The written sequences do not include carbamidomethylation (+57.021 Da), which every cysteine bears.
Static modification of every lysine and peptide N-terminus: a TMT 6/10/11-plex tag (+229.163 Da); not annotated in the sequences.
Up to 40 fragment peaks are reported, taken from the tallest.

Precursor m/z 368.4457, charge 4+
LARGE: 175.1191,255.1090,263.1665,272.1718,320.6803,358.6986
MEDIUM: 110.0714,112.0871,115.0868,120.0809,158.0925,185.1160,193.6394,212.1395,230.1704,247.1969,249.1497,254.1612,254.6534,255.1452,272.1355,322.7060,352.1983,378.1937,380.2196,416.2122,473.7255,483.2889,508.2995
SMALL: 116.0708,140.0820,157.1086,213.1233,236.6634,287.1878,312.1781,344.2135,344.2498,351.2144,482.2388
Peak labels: imm(R-NH3) (112.0871); y1-H2O (157.1086); y1-NH3 (158.0925); y1 (175.1191); y3^2+ (185.1160); b1^2+ (193.6394); intact tag (230.1704); y2-H2O (254.1612); y4-NH3^2+ (254.6534); y2-NH3 (255.1452); y4^2+ (263.1665); internal DR (272.1355); y2 (272.1718); y5^2+ (320.6803); y3-H2O (351.2144); y3-NH3 (352.1983); b4^2+ (358.6986); y6^2+ (378.1937); b5^2+ (416.2122); b6^2+ (473.7255); b2-NH3 (483.2889); y4-NH3 (508.2995)
Best candidate: RNTDDDRPPR
Match probability: 99%
Chemical formula: C56[13C]4H100N21[15N]O21; Mass error: -0.1 ppm; Matched intensity: 71%; Backbone bonds with an ion: 7 of 9; Protein match: Eukaryotic translation initiation factor 3 subunit A (EIF3A, Q14152); Position in protein: 990-999; Measured neutral mass: 1469.754 Da; Cleavage: one end was not made by the enzyme

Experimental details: The study's record names Homo sapiens and Mus musculus. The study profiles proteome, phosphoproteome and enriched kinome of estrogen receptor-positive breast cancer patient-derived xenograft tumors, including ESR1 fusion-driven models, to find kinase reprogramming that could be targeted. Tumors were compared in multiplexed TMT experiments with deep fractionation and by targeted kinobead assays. Protease for the digest: trypsin. Mass spectrometer LTQ Orbitrap, fragmentation HCD.